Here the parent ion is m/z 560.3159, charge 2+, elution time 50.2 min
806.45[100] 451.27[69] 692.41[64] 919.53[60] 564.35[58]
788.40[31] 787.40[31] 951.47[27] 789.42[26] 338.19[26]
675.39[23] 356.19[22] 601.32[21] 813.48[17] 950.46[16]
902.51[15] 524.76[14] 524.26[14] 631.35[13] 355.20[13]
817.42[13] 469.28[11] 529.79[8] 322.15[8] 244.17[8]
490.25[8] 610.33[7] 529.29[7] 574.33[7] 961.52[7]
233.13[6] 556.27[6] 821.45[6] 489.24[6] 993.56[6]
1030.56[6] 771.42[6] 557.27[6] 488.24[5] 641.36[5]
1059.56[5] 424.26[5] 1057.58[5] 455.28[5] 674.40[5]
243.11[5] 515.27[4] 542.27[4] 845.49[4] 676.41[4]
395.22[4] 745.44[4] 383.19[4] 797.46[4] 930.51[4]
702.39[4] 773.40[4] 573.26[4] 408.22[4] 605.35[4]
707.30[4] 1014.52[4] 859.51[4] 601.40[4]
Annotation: {"338.19": "y2", "451.27": "y3", "564.35": "y4", "692.41": "y5", "806.45": "y6", "919.53": "y7", "556.27": "b5", "675.39": "y5-NH3", "789.42": "y6-NH3", "395.22": "y6-NH3(2+)", "902.51": "y7-NH3", "1030.56": "y8-H2O", "356.19": "internal-LNQ", "469.28": "internal-LNQI"}
Plausible peptides: {"AELNQILYR": "99%"}
Modified residues: none
Chemical formula: C50H82N14O15
Precursor error: +7.9 ppm
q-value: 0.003
Protein's organism: Homo sapiens

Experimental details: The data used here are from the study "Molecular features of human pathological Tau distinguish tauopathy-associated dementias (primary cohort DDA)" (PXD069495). The material is from Homo sapiens. The sample was digested using trypsin. Instrument of acquisition: timsTOF Pro.